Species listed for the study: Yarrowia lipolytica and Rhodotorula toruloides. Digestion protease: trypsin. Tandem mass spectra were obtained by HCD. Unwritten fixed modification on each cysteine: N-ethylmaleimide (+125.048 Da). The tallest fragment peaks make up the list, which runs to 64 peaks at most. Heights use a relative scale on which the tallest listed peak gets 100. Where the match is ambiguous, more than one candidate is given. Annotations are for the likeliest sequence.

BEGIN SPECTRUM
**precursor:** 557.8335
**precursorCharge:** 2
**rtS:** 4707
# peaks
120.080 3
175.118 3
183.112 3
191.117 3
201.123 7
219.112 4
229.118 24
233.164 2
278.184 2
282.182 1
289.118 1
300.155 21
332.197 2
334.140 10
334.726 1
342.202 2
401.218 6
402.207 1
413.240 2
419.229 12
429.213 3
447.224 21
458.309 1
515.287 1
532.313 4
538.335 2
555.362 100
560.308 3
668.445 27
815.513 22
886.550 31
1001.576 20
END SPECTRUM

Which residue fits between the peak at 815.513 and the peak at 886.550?
The two peaks differ by 71.037; this matches alanine (A), residue mass 71.037.

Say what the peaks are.
m/z 555.36: y5
m/z 886.55: y8
m/z 668.45: y6
m/z 229.12: b2
m/z 815.51: y7
m/z 447.22: b4
m/z 300.16: b3
m/z 1001.58: y9
m/z 419.23: a4
m/z 334.14: int. DAF
m/z 201.12: a2
m/z 219.11: int. AF
m/z 532.31: a5
m/z 560.31: b5
m/z 191.12: int. AF-CO
m/z 429.21: b4-H2O
m/z 120.08: imm. F
m/z 175.12: y1
m/z 332.20: int. AFI
m/z 278.18: y5++
m/z 538.34: y5-NH3
m/z 458.31: y4
m/z 334.73: y6++
m/z 282.18: int. IPA

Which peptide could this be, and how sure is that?
IDAFIPALVR
ID confidence: 99%
Competing matches: none close

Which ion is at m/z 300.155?
The peak at m/z 300.155 is b3: the first 3 residues (IDA), charge 1+.

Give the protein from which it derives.
RHTO0S09e05138g1_1 (RHTO0S_09e05138g, A0A061BC52, Rhodotorula toruloides), residues 2242 to 2251; it is shared, with other genes numbering 2.